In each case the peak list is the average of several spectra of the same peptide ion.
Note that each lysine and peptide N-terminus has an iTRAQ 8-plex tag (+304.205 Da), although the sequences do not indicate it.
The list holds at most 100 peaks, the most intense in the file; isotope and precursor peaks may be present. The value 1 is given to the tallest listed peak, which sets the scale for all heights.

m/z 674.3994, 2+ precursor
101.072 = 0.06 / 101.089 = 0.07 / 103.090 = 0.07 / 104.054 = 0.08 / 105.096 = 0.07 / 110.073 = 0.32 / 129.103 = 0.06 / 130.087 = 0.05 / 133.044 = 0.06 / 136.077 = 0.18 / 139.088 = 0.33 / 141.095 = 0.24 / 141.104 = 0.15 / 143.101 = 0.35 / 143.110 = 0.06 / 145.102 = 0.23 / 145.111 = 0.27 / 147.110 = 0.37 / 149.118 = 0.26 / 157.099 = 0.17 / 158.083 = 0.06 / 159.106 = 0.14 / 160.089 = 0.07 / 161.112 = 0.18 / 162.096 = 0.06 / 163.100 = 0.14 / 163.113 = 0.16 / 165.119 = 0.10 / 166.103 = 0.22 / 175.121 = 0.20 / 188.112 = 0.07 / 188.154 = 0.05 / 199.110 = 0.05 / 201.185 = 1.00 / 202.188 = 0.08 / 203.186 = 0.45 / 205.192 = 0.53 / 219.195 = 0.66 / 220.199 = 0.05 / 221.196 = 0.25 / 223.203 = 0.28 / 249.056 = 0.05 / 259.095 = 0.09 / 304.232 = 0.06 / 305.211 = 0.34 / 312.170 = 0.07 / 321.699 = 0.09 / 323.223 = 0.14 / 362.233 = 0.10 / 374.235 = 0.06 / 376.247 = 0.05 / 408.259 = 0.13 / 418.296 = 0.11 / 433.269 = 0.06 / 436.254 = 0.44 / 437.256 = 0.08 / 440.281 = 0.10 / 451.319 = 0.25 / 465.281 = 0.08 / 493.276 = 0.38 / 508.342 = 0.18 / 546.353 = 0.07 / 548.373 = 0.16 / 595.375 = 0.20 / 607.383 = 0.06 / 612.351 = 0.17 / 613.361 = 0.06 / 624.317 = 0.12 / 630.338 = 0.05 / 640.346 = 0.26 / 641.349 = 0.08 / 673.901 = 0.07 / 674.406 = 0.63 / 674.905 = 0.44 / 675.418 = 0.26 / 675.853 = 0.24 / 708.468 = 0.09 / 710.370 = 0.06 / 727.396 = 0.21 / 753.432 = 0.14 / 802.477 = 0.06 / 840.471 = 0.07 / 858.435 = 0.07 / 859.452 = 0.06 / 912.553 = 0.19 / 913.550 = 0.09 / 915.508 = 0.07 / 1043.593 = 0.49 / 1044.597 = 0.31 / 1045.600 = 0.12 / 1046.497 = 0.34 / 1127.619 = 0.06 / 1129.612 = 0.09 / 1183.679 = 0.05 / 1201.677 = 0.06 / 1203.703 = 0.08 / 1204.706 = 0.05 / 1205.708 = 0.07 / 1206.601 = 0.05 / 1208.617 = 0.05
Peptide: MGFLSGK (confident)
Formula: C47[13C]14H102N14[15N]2O15S | Share of listed intensity explained: 27% | Backbone bonds with an ion: 6 of 6 | From protein: Enoyl-[acyl-carrier-protein] reductase [NADH] FabI (fabI, P0AEK4) | Order not fixed by the main ion series: none
Peaks accounted for: 451.32 y1 +K | 508.34 y2 +G | 595.38 y3 +S | 708.47 y4 +L | 912.55 y6 +GF | 436.25 b1 +M | 493.28 b2 +G | 640.35 b3 +F | 753.43 b4 +L | 840.47 b5 +S | 408.26 a1 | 465.28 a2 | 612.35 a3 | 674.41 precursor(2+) | 104.05 immonium M | 305.21 whole tag | 437.26 b1 isotope | 613.36 a3 isotope | 641.35 b3 isotope | 674.91 precursor(2+) isotope | 675.42 precursor(2+) 2nd isotope | 913.55 y6 isotope

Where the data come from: This one is from Escherichia coli. Precursors were fragmented using HCD.